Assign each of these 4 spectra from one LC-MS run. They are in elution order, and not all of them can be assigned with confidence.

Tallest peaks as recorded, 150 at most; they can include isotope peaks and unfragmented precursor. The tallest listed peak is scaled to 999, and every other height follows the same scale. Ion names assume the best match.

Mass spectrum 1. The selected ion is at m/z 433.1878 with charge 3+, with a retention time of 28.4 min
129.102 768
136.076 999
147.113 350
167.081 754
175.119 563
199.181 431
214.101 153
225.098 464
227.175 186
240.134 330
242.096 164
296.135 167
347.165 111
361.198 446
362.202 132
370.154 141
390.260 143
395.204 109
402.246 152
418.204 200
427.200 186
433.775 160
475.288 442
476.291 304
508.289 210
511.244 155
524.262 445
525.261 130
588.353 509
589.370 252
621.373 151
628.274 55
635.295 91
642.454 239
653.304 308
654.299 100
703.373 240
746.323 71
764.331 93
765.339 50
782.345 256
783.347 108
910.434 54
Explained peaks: no ion series assigned
Shortlist: not identified

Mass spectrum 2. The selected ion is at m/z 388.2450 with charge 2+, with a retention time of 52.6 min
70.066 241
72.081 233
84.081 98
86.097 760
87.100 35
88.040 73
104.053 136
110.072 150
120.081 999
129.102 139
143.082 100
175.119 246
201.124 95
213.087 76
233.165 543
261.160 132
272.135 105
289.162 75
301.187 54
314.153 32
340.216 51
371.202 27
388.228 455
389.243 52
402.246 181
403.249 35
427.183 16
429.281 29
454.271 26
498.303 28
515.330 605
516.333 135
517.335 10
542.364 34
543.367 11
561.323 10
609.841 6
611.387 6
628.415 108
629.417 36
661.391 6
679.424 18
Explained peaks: no ion series assigned
Shortlist: unknown

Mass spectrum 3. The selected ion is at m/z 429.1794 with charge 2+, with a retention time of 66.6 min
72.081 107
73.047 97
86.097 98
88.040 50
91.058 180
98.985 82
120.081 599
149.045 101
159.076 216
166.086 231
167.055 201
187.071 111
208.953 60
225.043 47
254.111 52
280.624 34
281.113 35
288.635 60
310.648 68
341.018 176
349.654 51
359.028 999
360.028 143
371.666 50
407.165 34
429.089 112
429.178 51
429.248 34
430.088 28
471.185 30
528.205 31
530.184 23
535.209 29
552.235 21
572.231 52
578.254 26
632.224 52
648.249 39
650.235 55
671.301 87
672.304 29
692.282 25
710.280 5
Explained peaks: no ion series assigned
Shortlist: unknown

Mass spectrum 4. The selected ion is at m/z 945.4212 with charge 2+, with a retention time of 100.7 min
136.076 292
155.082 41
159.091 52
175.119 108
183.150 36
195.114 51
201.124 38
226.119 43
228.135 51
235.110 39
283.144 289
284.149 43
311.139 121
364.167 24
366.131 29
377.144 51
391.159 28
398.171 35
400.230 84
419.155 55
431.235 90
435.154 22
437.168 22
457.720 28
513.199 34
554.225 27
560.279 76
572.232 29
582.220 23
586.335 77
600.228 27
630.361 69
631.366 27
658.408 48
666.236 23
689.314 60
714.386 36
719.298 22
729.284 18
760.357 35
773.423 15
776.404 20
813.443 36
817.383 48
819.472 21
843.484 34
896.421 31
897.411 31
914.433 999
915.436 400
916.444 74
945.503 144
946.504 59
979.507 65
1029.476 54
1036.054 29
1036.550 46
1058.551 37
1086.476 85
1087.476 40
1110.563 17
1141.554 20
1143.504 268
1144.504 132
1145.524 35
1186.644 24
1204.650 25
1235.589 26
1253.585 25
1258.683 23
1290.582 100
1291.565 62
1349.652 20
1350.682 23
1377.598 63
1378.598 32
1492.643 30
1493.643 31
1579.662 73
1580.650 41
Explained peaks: no ion series assigned
Shortlist: not identified

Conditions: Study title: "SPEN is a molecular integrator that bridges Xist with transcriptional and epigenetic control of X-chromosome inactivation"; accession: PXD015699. The sample under study is from Mus musculus. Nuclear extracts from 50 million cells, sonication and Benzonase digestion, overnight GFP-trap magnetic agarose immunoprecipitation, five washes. Digestion: trypsin. Fragmentation: HCD; instrument: Q Exactive HF-X.